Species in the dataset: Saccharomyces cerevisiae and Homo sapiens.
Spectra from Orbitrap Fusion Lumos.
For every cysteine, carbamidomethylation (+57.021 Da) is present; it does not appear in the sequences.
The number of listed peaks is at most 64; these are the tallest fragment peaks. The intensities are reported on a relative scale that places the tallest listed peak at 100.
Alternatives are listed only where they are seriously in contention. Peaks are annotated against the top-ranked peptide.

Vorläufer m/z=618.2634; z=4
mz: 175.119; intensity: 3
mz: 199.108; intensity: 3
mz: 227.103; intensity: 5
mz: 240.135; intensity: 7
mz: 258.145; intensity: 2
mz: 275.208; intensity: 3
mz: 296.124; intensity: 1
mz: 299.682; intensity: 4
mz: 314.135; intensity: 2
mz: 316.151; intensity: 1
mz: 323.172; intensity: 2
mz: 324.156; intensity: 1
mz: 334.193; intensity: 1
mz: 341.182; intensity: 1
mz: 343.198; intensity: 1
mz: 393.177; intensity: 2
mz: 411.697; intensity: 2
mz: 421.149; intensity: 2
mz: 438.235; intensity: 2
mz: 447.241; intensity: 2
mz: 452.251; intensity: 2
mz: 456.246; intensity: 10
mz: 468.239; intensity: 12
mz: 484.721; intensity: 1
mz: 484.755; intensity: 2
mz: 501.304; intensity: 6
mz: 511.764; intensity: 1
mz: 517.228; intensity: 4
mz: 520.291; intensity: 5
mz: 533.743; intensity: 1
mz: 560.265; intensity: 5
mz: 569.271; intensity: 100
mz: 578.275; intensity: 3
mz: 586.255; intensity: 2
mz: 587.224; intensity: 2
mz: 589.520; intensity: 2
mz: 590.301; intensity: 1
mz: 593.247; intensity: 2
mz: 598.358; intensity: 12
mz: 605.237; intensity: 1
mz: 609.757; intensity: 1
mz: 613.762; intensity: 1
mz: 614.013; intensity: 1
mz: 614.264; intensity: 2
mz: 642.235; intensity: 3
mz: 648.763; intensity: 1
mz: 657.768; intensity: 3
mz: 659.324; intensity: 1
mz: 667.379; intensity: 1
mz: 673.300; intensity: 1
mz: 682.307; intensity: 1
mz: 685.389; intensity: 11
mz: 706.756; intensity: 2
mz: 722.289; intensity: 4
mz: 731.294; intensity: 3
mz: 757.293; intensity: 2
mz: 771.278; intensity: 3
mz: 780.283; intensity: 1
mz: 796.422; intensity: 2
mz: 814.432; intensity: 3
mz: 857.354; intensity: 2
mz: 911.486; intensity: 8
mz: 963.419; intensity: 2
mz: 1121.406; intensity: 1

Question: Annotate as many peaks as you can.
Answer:
275.21 y2
501.30 y4
598.36 y5
299.68 y5++
685.39 y6
343.20 y6++
814.43 y7
911.49 y8
456.25 y8++
258.15 b2
780.28 b12++
667.38 y6-H2O
334.19 y6-H2O++
796.42 y7-H2O
447.24 y8-H2O++
511.76 y9-H2O++
240.14 b2-H2O
341.18 b3-H3PO4
421.15 b3-H2O
438.24 b4-H3PO4
605.24 b5-H3PO4
642.24 b10-H2O++
706.76 b11-H2O++
731.29 b12-H3PO4++
771.28 b12-H2O++
613.76 precursor-H2O++++
614.01 precursor-NH3++++
296.12 internal PES-H2O
314.14 internal PES
324.16 internal PPE
452.25 internal PPEK
614.26 precursor-NH3++++ 13C

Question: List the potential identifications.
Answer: EKT[Phospho]PS[Phospho]PKEEDEEPESPPEKK
Confidence in the match: high, 99%

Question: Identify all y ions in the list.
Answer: y2, y4, y5, y6, y7 and y8.

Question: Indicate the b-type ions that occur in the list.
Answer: b2 and b12.

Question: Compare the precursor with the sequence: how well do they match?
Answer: Theoretical m/z 618.2632; mass error +0.3 ppm.

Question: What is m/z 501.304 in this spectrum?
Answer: Peak m/z 501.304 -> y4: the last 4 residues (PEKK), charge 1+.